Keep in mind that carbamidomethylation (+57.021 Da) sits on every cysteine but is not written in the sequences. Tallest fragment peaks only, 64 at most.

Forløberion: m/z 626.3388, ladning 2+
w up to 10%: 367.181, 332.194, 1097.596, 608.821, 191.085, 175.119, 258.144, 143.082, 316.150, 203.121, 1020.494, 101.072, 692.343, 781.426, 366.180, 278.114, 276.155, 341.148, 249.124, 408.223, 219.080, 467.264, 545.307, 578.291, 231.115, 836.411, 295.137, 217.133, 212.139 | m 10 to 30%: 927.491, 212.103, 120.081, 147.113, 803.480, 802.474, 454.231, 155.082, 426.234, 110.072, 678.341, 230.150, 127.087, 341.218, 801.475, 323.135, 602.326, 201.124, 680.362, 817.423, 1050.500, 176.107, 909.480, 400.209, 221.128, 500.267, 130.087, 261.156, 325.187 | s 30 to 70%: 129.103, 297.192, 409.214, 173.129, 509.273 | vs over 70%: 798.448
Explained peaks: y1 +K = 147.113 | y2 +N = 261.156 | y3 +A = 332.194 | y5 +NV = 545.307 | y6 +G = 602.326 | y8 +PV = 798.448 | y9 +E = 927.491 | y11 +GL = 1097.596 | b2 +GP = 155.082 | b3 +G = 212.103 | b4 +L = 325.187 | b5 +E = 454.231 | y1-18 = 129.103 | y1-17 = 130.087 | y8-17 = 781.426 | y9-18 = 909.480 | a2 = 127.087 | a4 = 297.192 | a5 = 426.234 | PVGNV internal = 467.264
Candidate sequences:
* GPGLEPVGNVANK [confident, 99%]
Chemical formula: C54H90N16O18 | Cleavages seen: 9 of 12 | Protein match: Filamin-C (FLNC, Q14315) | Protein positions: 382-394 | Protein's organism: Homo sapiens | Observed mass: 1250.663 Da

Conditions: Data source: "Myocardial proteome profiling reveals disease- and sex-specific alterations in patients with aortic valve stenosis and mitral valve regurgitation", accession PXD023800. Sample origin: Homo sapiens. Sample details: run type: pooled QC; method: Q Exactive HF-X, label-free data-dependent acquisition, unfractionated. Digestion of the proteins employed trypsin. Precursor fragmentation: HCD.